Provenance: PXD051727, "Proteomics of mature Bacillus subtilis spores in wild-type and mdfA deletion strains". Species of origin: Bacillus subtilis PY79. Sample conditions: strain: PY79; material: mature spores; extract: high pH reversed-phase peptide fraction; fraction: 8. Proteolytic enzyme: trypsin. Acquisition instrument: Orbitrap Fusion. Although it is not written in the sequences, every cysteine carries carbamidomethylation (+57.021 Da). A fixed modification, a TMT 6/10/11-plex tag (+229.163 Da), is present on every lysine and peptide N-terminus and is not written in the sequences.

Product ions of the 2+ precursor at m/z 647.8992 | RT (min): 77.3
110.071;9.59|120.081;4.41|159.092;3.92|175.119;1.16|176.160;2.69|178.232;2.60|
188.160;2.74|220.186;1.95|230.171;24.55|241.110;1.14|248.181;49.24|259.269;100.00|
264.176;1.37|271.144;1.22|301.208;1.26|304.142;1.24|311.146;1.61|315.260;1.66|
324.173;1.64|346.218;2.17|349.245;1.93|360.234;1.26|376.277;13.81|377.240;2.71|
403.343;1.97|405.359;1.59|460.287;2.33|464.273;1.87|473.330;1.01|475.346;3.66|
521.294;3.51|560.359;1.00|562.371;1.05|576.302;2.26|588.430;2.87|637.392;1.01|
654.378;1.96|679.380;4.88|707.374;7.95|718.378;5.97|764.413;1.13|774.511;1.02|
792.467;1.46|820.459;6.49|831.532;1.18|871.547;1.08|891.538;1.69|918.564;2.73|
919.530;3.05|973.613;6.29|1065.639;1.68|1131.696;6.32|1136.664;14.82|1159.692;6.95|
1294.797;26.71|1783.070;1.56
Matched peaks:
mz,ion
376.277,y1
475.346,y2
588.430,y3
774.511,y4
831.532,y5
918.564,y6
377.240,b1
464.273,b2
521.294,b3
707.374,b4
820.459,b5
919.530,b6
349.245,a1
679.380,a4
792.467,a5
891.538,a6
1294.797,prec
120.081,immonium F
159.092,immonium W
230.171,whole tag
Top hit: FSGWLVK
Conf.: 99%
Modifications: only the fixed ones; Molecular formula: C58[13C]8H101N11[15N]2O13; Matched intensity: 33%; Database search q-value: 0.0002; Protein: tRNA uridine(34) hydroxylase (trhO, O31457)